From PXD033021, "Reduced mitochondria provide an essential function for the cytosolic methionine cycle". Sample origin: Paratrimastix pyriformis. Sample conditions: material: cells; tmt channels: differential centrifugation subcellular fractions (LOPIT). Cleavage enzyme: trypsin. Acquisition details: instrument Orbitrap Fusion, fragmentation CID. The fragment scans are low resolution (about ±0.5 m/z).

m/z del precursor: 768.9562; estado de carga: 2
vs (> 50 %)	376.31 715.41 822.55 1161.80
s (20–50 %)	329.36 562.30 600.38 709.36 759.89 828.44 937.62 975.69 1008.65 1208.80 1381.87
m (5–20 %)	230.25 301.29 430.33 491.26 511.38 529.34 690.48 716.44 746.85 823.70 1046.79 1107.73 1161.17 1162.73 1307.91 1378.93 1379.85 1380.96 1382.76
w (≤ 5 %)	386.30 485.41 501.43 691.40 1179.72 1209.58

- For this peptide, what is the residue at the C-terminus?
  Residue: lysine (K).

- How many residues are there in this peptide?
  Its length is 10 residues.

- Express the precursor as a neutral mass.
  Taking the proton mass 1.00728 off the m/z and then multiplying by 2 gives 1535.898 Da.

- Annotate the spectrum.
  y1 +K(tmt) 376.31, y2 +D 491.26, y3 +A 562.30, y4 +F 709.36, y5 +L 822.55, y6 +D 937.62, y7 +A 1008.65, y8 +V 1107.73, y9 +T 1208.80, b1 +(tmt)-V 329.36, b2 +T 430.33, b3 +V 529.34, b4 +A 600.38, b5 +D 715.41, b6 +L 828.44, b7 +F 975.69, b8 +A 1046.79, b9 +D 1161.80, b3-H2O 511.38, a1 301.29, a3 501.43, precursor-H2O^2 759.89, b5 M+1 716.44, y5 M+1 823.70, b9 M+1 1162.73

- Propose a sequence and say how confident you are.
  (tmt)-VTVADLFADK(tmt)
How sure: 0.99

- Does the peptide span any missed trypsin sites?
  Missed sites: 0.

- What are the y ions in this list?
  y1, y2, y3, y4, y5, y6, y7, y8 and y9.

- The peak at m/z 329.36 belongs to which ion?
  m/z 329.36 represents b1, namely the first residue (V), charge 1+.

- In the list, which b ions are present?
  b1, b2, b3, b4, b5, b6, b7, b8 and b9.